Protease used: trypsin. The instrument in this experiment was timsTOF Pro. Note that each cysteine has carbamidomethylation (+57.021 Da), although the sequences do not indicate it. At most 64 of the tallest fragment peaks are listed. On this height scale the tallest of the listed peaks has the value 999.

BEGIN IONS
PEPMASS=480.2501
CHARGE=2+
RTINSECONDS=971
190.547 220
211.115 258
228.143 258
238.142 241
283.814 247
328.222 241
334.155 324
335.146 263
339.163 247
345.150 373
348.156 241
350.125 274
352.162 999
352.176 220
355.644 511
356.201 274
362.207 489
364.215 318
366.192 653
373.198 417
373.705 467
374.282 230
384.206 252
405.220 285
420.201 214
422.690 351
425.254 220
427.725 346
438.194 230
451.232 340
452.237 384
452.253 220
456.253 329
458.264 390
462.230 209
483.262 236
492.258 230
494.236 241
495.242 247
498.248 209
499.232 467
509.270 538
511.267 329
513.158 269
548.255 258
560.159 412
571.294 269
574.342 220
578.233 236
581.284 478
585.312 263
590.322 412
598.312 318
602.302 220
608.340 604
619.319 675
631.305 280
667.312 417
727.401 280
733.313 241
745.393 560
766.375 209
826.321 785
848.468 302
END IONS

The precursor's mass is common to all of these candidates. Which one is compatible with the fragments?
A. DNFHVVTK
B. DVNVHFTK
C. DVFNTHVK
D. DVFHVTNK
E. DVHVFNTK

E
How many b and y ions does each candidate match? 0 for A, 2 for B, 2 for C, 4 for D and 7 for E.

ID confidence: very likely
Fragment assignments: b3-H2O 334.155 | b6-NH3 2+ 348.156 | b3 352.162 | y3 362.207 | y6 2+ 373.198 | int HVF 384.206 | b4 451.232 | int HVFN 498.248 | y4 509.270 | y5-H2O 590.322 | y5 608.340 | y6-H2O 727.401 | y6 745.393